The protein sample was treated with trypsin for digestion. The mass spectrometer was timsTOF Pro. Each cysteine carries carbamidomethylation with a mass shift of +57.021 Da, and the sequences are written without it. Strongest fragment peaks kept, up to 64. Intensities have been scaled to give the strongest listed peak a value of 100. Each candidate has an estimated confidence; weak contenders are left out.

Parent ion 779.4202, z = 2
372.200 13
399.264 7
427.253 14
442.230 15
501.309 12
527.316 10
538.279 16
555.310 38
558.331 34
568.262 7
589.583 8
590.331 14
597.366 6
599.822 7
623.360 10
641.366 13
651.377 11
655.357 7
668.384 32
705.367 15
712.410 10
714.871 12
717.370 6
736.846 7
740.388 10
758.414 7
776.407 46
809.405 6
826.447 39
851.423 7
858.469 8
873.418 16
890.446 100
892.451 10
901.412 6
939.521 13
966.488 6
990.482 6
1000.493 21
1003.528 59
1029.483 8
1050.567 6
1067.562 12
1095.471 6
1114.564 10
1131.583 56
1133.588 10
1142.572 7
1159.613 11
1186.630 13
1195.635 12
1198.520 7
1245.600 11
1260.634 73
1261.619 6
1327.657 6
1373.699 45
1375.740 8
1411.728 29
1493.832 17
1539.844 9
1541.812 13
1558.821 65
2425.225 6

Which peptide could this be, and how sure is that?
LAIEQINAM[+15.9949]GGVLGR
How sure: firm, 99%

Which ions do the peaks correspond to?
427.253	b4
442.230	internal-AIEQ
501.309	y5
527.316	a5
538.279	b5-NH3
555.310	b5
558.331	y6
641.366	y7-CH4SO
651.377	b6-NH3
668.384	b6
705.367	y7
712.410	y8-CH4SO
776.407	y8
826.447	y9-CH4SO
873.418	y9-NH3
890.446	y9
1000.493	b9
1003.528	y10
1114.564	b11
1131.583	y11
1260.634	y12
1373.699	y13

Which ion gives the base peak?
The peak at m/z 890.446 comes from y9, that is, the last 9 residues (NAMGGVLGR), charge 1+.

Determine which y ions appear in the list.
y5, y6, y7, y8, y9, y10, y11, y12 and y13.